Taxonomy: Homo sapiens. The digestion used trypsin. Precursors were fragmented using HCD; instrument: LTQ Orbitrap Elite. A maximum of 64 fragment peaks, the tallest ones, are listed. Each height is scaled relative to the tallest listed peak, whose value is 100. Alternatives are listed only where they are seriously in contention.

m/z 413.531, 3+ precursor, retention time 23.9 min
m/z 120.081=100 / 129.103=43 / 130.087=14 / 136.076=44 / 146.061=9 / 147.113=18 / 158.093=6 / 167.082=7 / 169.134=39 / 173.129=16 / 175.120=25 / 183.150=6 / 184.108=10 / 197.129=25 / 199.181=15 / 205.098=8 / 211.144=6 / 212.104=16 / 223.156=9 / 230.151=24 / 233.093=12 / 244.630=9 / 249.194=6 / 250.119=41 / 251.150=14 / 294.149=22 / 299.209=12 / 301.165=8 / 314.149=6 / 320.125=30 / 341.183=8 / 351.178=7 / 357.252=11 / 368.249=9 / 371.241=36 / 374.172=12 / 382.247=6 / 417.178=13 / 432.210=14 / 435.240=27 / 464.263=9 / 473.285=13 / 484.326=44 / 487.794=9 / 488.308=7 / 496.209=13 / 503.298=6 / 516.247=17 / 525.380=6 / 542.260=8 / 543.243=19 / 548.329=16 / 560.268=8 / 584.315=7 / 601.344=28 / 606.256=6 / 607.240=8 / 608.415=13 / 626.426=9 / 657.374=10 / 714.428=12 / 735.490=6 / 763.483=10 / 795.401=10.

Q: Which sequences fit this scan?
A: FGDPVVQSDM[Oxidation]K
Match probability: 0.99
Runners-up: none in contention

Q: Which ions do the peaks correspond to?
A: 120.081 imm(F); 129.103 y1-H2O; 130.087 y1-NH3; 147.113 y1; 205.098 b2; 230.151 y2-CH4SO; 294.149 y2; 320.125 b3; 417.178 b4; 432.210 y4-CH4SO; 496.209 y4; 516.247 b5; 560.268 y5-CH4SO; 606.256 y5-H2O; 607.240 y5-NH3

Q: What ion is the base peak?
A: That peak, m/z 120.081, is imm(F): the immonium ion of phenylalanine.

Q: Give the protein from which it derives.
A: Heat shock 70 kDa protein 1A (HSPA1A, P0DMV8), residues 78 to 88.

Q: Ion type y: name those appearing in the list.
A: y1, y2 and y4.

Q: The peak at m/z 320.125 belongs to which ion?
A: The peak at m/z 320.125 is b3: the first 3 residues (FGD), charge 1+.